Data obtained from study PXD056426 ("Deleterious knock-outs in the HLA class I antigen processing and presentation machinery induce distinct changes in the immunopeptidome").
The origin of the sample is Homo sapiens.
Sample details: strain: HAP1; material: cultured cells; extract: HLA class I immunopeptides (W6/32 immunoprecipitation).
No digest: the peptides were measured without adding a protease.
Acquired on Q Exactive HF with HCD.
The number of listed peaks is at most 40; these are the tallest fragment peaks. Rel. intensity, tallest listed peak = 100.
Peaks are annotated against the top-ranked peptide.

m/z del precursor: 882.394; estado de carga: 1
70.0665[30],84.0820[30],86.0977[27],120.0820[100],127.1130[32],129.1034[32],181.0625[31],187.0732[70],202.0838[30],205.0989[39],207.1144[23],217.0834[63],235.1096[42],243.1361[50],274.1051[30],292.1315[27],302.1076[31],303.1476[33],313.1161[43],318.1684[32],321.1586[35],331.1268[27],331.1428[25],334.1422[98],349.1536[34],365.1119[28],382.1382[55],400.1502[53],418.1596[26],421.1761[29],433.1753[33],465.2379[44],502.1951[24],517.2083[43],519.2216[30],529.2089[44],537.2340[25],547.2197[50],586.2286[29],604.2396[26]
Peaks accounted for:
  318.1684 y3 +GEL
  465.2379 y4 +F
  217.0834 b2 +SE
  274.1051 b3 +G
  331.1268 b4 +G
  418.1596 b5 +S
  243.1361 y2-H2O
  313.1161 b4-H2O
  400.1502 b5-H2O
  547.2197 b6-H2O
  604.2396 b7-H2O
  202.0838 int(GGS)
  292.1315 int(GSF)
  334.1422 int(FGE)
  349.1536 int(GGSF)
  421.1761 int(SFGE)
  86.0977 L/I immonium
  120.0820 F immonium
Call: SEGGSFGEL (very strong)
Elemental formula: C37H55N9O16; Calculated monoisotopic mass: 881.3767 Da; Share of listed intensity explained: 51%; Protein's organism: Homo sapiens; Neutral mass: 881.387 Da